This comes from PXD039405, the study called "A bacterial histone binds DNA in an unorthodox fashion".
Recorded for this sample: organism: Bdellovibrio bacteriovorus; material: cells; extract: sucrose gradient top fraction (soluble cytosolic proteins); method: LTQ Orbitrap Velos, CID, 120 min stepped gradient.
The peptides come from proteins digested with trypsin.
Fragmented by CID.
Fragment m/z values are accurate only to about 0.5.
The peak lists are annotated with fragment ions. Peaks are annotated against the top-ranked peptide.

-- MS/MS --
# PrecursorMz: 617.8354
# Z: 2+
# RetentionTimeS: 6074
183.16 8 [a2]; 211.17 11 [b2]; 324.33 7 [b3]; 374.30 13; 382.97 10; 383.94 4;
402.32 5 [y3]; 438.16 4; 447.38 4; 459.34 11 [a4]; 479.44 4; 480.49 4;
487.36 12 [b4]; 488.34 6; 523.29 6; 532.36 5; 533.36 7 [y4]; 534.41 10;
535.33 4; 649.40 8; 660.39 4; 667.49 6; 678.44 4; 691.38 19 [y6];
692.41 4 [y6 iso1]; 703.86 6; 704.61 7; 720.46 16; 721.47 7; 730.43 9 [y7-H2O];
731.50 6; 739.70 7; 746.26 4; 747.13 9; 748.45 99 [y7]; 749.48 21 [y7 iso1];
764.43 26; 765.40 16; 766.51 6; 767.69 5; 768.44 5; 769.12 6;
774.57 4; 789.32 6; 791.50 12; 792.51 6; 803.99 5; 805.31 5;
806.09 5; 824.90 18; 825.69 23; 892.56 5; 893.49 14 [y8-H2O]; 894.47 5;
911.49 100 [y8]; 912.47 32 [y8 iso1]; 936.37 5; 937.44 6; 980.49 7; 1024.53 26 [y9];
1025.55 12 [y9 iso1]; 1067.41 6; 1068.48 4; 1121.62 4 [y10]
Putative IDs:
- LPIYGTGMNIR	0.99
Molecular formula: C55H91N15O15S
Precursor error: +1.8 ppm
Intensity explained: 54%